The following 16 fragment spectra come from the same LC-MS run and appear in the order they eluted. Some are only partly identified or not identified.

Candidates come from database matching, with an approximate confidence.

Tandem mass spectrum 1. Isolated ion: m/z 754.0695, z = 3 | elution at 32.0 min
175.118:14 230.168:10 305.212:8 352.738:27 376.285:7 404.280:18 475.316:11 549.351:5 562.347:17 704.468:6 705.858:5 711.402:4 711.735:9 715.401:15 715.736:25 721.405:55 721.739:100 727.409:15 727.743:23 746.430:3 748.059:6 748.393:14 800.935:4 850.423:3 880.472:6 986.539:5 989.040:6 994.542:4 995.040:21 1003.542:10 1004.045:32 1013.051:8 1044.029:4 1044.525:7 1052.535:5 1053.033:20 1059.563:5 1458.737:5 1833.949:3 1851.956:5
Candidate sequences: {"[TMTpro]-VASPSQGQVGSSS[Phospho]PK[TMTpro]R": "70%", "[TMTpro]-VASPSQGQVGS[Phospho]SSPK[TMTpro]R": "10%", "[TMTpro]-VASPSQGQVGSS[Phospho]SPK[TMTpro]R": "10%"}
Ions assigned, taking the likeliest candidate:
* 175.118 = y1
* 305.212 = tag ion
* 352.738 = y3++
* 376.285 = a1
* 404.280 = b1
* 475.316 = b2
* 562.347 = b3
* 704.468 = y3
* 721.405 = prec-H3PO4+++
* 721.739 = prec-H3PO4+++ isotope
* 746.430 = b5
* 748.059 = prec-H2O+++
* 748.393 = prec-NH3+++
* 800.935 = y13-H3PO4++
* 994.542 = b15-H3PO4++
* 1059.563 = b8
* 1458.737 = b13-H3PO4

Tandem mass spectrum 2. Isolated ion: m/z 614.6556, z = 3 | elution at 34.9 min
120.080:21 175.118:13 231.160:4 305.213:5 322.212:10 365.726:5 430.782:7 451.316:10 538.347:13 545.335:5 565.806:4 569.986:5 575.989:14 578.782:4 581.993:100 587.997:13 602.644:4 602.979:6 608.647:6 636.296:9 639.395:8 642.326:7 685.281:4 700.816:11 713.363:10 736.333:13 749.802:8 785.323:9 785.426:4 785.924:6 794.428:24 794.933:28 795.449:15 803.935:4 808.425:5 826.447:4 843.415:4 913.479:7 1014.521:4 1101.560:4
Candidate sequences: {"[TMTpro]-RLS[Phospho]STSLASGHSVR": "98%"}
Ions assigned:
* 175.118 = y1
* 231.160 = b1++
* 305.213 = tag ion
* 322.212 = b3-H3PO4++
* 365.726 = b4-H3PO4++
* 581.993 = prec-H3PO4+++
* 608.647 = prec-H2O+++
* 642.326 = y6
* 713.363 = y7
* 785.426 = b13-H3PO4++
* 785.924 = b13-H3PO4++ isotope
* 826.447 = y8
* 913.479 = y9
* 1014.521 = y10
* 1101.560 = y11

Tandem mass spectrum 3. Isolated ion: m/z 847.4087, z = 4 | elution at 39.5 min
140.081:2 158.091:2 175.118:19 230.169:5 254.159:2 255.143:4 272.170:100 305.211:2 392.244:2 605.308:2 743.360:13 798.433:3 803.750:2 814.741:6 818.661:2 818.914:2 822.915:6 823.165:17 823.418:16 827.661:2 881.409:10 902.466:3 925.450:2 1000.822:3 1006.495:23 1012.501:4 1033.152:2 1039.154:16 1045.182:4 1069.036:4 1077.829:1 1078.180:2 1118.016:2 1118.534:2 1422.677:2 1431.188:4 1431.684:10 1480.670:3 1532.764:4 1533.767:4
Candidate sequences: {"[TMTpro]-SESGTDLREHS[Phospho]PSESEK[TMTpro]EVVGADPR": "90%"}
Ions assigned:
* 158.091 = y1-NH3
* 175.118 = y1
* 254.159 = y2-H2O
* 255.143 = y2-NH3
* 272.170 = y2
* 305.211 = tag ion
* 392.244 = b1
* 743.360 = b11-H3PO4++
* 822.915 = prec-H3PO4++++
* 823.165 = prec-H3PO4++++ isotope
* 823.418 = prec-H3PO4++++ 2nd isotope
* 881.409 = b6
* 902.466 = y14++
* 1039.154 = b23+++

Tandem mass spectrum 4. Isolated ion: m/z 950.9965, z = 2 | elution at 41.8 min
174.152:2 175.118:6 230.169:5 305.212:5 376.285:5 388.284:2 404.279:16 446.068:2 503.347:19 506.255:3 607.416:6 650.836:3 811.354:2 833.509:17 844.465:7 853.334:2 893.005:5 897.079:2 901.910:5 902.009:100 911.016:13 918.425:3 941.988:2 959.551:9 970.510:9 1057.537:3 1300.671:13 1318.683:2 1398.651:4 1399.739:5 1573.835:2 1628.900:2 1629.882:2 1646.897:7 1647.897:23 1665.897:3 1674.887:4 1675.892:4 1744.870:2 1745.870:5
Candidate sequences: {"[TMTpro]-VVPEDGS[Phospho]PEK[TMTpro]R": "99%"}
Ions assigned:
* 175.118 = y1
* 305.212 = tag ion
* 376.285 = a1
* 404.279 = b1
* 503.347 = b2
* 607.416 = y2
* 650.836 = y9-H3PO4++
* 833.509 = y4
* 844.465 = b5
* 902.009 = prec-H3PO4++
* 941.988 = prec-H2O++
* 959.551 = y6-H3PO4
* 970.510 = b7-H3PO4
* 1300.671 = y9-H3PO4
* 1398.651 = y9
* 1399.739 = y10-H3PO4
* 1628.900 = b10-H3PO4

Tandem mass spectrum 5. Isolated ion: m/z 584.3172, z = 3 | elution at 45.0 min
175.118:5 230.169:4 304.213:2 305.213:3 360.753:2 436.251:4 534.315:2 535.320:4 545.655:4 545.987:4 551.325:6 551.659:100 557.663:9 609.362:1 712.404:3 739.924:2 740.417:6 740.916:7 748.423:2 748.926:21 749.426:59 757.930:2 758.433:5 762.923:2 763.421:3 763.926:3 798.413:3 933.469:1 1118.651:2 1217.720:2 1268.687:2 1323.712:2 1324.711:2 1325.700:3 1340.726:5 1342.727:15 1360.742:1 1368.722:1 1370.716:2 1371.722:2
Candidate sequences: {"[TMTpro]-MVTGNGS[Phospho]LK[TMTpro]R": "85%", "[TMTpro]-MVT[Phospho]GNGSLK[TMTpro]R": "15%"}
Ions assigned, taking the likeliest candidate:
* 175.118 = y1
* 304.213 = y2++
* 305.213 = tag ion
* 360.753 = y3++
* 436.251 = b1
* 535.320 = b2
* 551.659 = prec-H3PO4+++
* 609.362 = y9-H3PO4++
* 739.924 = b9-H3PO4++
* 933.469 = b7-H3PO4
* 1118.651 = y8-H3PO4
* 1217.720 = y9-H3PO4

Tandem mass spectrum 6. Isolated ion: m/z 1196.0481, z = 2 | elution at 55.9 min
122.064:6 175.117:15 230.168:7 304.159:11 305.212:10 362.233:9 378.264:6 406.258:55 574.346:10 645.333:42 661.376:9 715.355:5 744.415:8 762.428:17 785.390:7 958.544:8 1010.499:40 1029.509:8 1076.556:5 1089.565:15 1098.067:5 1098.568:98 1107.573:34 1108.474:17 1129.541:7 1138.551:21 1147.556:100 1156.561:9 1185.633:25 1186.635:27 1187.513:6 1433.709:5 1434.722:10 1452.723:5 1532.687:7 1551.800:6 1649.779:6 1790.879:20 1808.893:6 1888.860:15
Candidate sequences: {"[TMTpro]-TPASTPVSGT[Phospho]PQAS[Phospho]PMIER": "70%", "[TMTpro]-TPASTPVS[Phospho]GTPQAS[Phospho]PMIER": "30%"}
Ions assigned, taking the likeliest candidate:
* 175.117 = y1
* 304.159 = y2
* 305.212 = tag ion
* 378.264 = a1
* 406.258 = b1
* 574.346 = b3
* 645.333 = y5
* 661.376 = b4
* 744.415 = b5-H2O
* 762.428 = b5
* 785.390 = y7-H3PO4
* 958.544 = b7
* 1010.499 = y9-H3PO4
* 1108.474 = y9
* 1185.633 = b10-H3PO4
* 1186.635 = b10-H3PO4 isotope

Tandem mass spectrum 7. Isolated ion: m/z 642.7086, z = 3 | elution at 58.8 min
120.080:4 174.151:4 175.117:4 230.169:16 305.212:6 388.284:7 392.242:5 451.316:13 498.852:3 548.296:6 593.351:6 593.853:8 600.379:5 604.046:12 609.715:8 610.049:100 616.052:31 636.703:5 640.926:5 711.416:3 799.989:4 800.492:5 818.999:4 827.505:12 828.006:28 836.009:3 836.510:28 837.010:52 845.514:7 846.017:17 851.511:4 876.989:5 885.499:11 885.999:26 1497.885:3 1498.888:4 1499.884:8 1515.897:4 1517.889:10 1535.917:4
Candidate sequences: {"[TMTpro]-SSS[Phospho]LGNLK[TMTpro]K[TMTpro]": "55%", "[TMTpro]-SS[Phospho]SLGNLK[TMTpro]K[TMTpro]": "40%"}
Ions assigned, taking the likeliest candidate:
* 305.212 = tag ion
* 392.242 = b1
* 451.316 = y1
* 498.852 = y3++
* 548.296 = b3-H3PO4
* 610.049 = prec-H3PO4+++
* 636.703 = prec-H2O+++
* 640.926 = y6++
* 1517.889 = y8-NH3

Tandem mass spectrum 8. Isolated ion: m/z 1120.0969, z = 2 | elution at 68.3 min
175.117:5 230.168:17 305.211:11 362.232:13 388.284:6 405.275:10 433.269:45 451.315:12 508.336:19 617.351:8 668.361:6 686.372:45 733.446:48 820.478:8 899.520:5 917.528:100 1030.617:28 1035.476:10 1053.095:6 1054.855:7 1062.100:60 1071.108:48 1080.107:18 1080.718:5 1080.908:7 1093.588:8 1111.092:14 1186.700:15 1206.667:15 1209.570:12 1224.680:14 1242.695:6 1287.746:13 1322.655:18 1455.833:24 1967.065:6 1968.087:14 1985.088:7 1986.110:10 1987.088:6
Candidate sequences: {"[TMTpro]-GAPSS[Phospho]PATGVLPSPQGK[TMTpro]": "99%"}
Ions assigned:
* 305.211 = tag ion
* 362.232 = b1
* 405.275 = a2
* 433.269 = b2
* 451.315 = y1
* 508.336 = y2
* 617.351 = b4
* 686.372 = b5-H3PO4
* 733.446 = y4
* 820.478 = y5
* 899.520 = y6-H2O
* 917.528 = y6
* 1030.617 = y7
* 1035.476 = b8-H2O
* 1071.108 = prec-H3PO4++
* 1111.092 = prec-H2O++
* 1186.700 = y9
* 1209.570 = b10
* 1224.680 = b11-H3PO4
* 1287.746 = y10
* 1322.655 = b11
* 1455.833 = y12

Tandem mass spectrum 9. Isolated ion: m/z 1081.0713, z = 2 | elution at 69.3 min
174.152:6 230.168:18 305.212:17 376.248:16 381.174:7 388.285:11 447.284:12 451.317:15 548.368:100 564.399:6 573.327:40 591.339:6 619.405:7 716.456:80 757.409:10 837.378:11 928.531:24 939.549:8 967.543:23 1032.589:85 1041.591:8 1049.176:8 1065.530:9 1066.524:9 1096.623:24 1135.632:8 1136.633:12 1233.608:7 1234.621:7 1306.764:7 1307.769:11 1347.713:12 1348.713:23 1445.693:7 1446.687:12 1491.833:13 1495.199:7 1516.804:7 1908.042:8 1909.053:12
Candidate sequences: {"[TMTpro]-AAGS[Phospho]PSPLPAPDPAPK[TMTpro]": "60%", "[TMTpro]-AAGSPS[Phospho]PLPAPDPAPK[TMTpro]": "40%"}
Ions assigned, taking the likeliest candidate:
* 305.212 = tag ion
* 376.248 = b1
* 381.174 = internal PAPD
* 447.284 = b2
* 451.317 = y1
* 548.368 = y2
* 573.327 = b4-H3PO4
* 619.405 = y3
* 716.456 = y4
* 757.409 = b6-H3PO4
* 837.378 = b6-H2O
* 928.531 = y6
* 967.543 = b8-H3PO4
* 1065.530 = b8
* 1066.524 = b8 isotope
* 1096.623 = y8
* 1135.632 = b10-H3PO4
* 1233.608 = b10
* 1234.621 = b10 isotope
* 1306.764 = y10
* 1347.713 = b12-H3PO4
* 1445.693 = b12
* 1446.687 = b12 isotope

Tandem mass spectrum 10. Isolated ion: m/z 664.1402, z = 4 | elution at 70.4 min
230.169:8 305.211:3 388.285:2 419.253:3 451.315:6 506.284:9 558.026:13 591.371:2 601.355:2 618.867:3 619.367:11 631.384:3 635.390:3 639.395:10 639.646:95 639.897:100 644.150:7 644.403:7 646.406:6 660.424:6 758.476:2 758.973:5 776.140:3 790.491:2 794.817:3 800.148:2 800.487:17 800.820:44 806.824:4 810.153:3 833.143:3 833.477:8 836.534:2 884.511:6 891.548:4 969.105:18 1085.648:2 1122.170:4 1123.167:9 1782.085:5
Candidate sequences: {"[TMTpro]-NSIPVS[Phospho]PVRPK[TMTpro]PIEK[TMTpro]": "99%"}
Ions assigned:
* 305.211 = tag ion
* 419.253 = b1
* 451.315 = y1
* 506.284 = b2
* 558.026 = y9+++
* 591.371 = a3
* 601.355 = b3-H2O
* 618.867 = b9-H3PO4++
* 619.367 = b3
* 639.646 = prec-H3PO4++++
* 639.897 = prec-H3PO4++++ isotope
* 660.424 = y6++
* 790.491 = y4
* 836.534 = y9++
* 884.511 = b6-H3PO4
* 969.105 = y12-H3PO4++

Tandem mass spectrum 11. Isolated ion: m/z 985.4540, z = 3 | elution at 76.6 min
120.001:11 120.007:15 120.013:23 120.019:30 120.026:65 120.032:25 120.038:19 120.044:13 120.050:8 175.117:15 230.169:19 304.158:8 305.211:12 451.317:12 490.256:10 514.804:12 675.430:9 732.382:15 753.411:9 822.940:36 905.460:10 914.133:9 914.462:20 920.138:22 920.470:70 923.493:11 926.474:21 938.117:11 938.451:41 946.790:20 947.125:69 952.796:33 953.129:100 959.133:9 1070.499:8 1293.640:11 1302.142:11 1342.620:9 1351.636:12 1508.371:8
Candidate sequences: {"[TMTpro]-STSTLEIQPSRAS[Phospho]PTS[Phospho]DIESVER": "45%", "[TMTpro]-STSTLEIQPSRAS[Phospho]PT[Phospho]SDIESVER": "15%", "[TMTpro]-STSTLEIQPS[Phospho]RASPTS[Phospho]DIESVER": "10%", "[TMTpro]-S[Phospho]TSTLEIQPSRASPTS[Phospho]DIESVER": "5%"}
Ions assigned, taking the likeliest candidate:
* 175.117 = y1
* 304.158 = y2
* 305.211 = tag ion
* 490.256 = y4
* 732.382 = y6
* 822.940 = b13-H3PO4++
* 923.493 = b6
* 952.796 = prec-H3PO4+++
* 953.129 = prec-H3PO4+++ isotope

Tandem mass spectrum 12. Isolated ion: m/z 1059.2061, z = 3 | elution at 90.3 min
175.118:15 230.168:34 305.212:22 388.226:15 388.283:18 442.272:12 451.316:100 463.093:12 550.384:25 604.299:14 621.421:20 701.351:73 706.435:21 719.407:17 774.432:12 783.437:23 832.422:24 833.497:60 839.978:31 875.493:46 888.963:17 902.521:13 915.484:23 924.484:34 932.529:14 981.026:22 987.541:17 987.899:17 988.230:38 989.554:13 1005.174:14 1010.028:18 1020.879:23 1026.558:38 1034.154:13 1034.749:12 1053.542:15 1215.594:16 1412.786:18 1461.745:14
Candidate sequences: {"[TMTpro]-TK[TMTpro]SNS[Phospho]LSEQLAINTS[Phospho]PDAVK[TMTpro]": "30%", "[TMTpro]-TK[TMTpro]SNSLS[Phospho]EQLAINTS[Phospho]PDAVK[TMTpro]": "25%", "[TMTpro]-T[Phospho]K[TMTpro]SNSLSEQLAINTS[Phospho]PDAVK[TMTpro]": "20%", "[TMTpro]-TK[TMTpro]S[Phospho]NSLSEQLAINTS[Phospho]PDAVK[TMTpro]": "20%"}
Ions assigned, taking the likeliest candidate:
* 305.212 = tag ion
* 451.316 = y1
* 550.384 = y2
* 621.421 = y3
* 719.407 = b8-H3PO4++
* 783.437 = b9-H3PO4++
* 832.422 = b9++
* 833.497 = y5
* 839.978 = b10-H3PO4++
* 875.493 = b11-H3PO4++
* 888.963 = b10++
* 902.521 = y6-H3PO4
* 915.484 = b11-H2O++
* 924.484 = b11++
* 981.026 = b12++
* 1026.558 = prec-H3PO4+++
* 1053.542 = prec-NH3+++
* 1215.594 = y8

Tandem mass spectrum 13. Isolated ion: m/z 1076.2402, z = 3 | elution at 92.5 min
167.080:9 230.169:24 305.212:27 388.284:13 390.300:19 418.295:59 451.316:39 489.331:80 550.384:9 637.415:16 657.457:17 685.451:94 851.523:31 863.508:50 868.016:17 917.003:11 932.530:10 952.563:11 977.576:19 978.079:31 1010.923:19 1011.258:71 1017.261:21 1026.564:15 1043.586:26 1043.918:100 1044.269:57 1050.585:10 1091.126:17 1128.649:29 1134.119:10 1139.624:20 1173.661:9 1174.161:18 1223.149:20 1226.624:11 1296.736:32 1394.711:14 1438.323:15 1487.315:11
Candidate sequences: {"[TMTpro]-LAPVPS[Phospho]PEPQK[TMTpro]PAPVS[Phospho]PESVK[TMTpro]": "99%"}
Ions assigned:
* 305.212 = tag ion
* 390.300 = a1
* 418.295 = b1
* 451.316 = y1
* 489.331 = b2
* 550.384 = y2
* 637.415 = y3
* 657.457 = a4
* 685.451 = b4
* 851.523 = b6-H3PO4
* 863.508 = y5
* 868.016 = b11-H3PO4++
* 917.003 = b11++
* 932.530 = y6-H3PO4
* 977.576 = y13-H3PO4++
* 978.079 = y13-H3PO4++ isotope
* 1026.564 = y13++
* 1043.586 = prec-H3PO4+++
* 1128.649 = y8-H3PO4
* 1226.624 = y8
* 1296.736 = y10-H3PO4
* 1394.711 = y10

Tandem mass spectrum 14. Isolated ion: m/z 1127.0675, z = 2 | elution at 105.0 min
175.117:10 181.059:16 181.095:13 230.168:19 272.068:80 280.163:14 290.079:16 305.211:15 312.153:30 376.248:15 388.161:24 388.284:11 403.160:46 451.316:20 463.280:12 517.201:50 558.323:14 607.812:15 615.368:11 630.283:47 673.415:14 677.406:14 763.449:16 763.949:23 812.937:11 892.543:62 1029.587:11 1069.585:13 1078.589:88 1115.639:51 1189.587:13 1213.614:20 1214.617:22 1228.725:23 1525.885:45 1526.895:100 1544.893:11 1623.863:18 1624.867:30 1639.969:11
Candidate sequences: {"[Acetyl]-SC[Carbamidomethyl]INLPTVLPGS[Phospho]PSK[TMTpro]TR": "99%"}
Ions assigned:
* 175.117 = y1
* 272.068 = b2-H2O
* 290.079 = b2
* 305.211 = tag ion
* 388.161 = internal C[Carbamidomethyl]IN
* 403.160 = b3
* 517.201 = b4
* 558.323 = y8-H3PO4++
* 630.283 = b5
* 763.449 = y12-H3PO4++
* 763.949 = y12-H3PO4++ isotope
* 892.543 = y5
* 1115.639 = y8-H3PO4
* 1213.614 = y8
* 1214.617 = y8 isotope
* 1228.725 = y9-H3PO4
* 1525.885 = y12-H3PO4
* 1623.863 = y12
* 1624.867 = y12 isotope

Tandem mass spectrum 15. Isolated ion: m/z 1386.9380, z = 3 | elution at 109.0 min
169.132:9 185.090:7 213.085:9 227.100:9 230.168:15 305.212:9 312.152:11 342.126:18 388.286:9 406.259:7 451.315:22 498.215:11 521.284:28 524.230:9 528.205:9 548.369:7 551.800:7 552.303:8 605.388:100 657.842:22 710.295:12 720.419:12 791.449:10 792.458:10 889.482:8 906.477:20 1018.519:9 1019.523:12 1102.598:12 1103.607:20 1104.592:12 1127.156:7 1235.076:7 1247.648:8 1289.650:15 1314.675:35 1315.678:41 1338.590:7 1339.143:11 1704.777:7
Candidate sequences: {"[TMTpro]-TDPASLETGQDS[Phospho]EDDSGEPEDWVPDPVDADPGK[TMTpro]": "35%", "[TMTpro]-TDPASLETGQDSEDDS[Phospho]GEPEDWVPDPVDADPGK[TMTpro]": "25%", "[TMTpro]-TDPASLET[Phospho]GQDSEDDSGEPEDWVPDPVDADPGK[TMTpro]": "25%"}
Ions assigned, taking the likeliest candidate:
* 185.090 = internal DP-CO
* 213.085 = internal DP
* 227.100 = internal EP
* 305.212 = tag ion
* 312.152 = internal VPD
* 342.126 = internal PED
* 406.259 = b1
* 451.315 = y1
* 498.215 = internal PVDAD
* 521.284 = b2
* 524.230 = internal PDPVD
* 528.205 = internal PEDW
* 551.800 = y8++
* 552.303 = y8++ isotope
* 605.388 = y3
* 657.842 = y10++
* 720.419 = y4
* 791.449 = y5
* 792.458 = y5 isotope
* 889.482 = b6
* 906.477 = y6
* 1018.519 = b7
* 1102.598 = y8
* 1314.675 = y10
* 1315.678 = y10 isotope

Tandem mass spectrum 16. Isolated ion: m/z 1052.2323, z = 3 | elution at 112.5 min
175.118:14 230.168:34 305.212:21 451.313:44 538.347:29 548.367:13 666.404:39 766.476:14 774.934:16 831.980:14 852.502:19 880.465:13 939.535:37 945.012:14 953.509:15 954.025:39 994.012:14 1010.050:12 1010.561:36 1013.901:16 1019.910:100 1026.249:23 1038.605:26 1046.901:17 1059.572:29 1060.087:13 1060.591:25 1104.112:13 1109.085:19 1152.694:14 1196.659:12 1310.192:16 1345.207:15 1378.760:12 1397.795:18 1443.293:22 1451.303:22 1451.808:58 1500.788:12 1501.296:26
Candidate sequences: {"[TMTpro]-GVSQEK[TMTpro]EAQISS[Phospho]AIVSSVQSK[TMTpro]": "40%", "[TMTpro]-GVSQEK[TMTpro]EAQIS[Phospho]SAIVSSVQSK[TMTpro]": "35%", "[TMTpro]-GVS[Phospho]QEK[TMTpro]EAQISSAIVSSVQSK[TMTpro]": "15%"}
Ions assigned, taking the likeliest candidate:
* 305.212 = tag ion
* 451.313 = y1
* 538.347 = y2
* 666.404 = y3
* 852.502 = y5
* 939.535 = y6
* 1038.605 = y7

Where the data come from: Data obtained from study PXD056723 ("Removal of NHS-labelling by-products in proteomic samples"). Species listed for the study: Homo sapiens and Bos taurus. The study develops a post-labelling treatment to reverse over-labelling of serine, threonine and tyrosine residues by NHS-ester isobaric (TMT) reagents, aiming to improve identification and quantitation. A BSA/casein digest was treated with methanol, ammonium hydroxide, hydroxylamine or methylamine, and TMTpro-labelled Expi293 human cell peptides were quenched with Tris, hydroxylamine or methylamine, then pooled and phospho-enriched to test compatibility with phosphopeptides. Conditions of this sample: strain: Expi293; material: cell line tryptic peptides; treatment: pooled quench conditions; extract: phosphopeptide enriched (Zr IMAC); pooled channels: Tris, hydroxylamine, methylamine quench. Protein digestion was performed with trypsin. Setup: Orbitrap Ascend, HCD.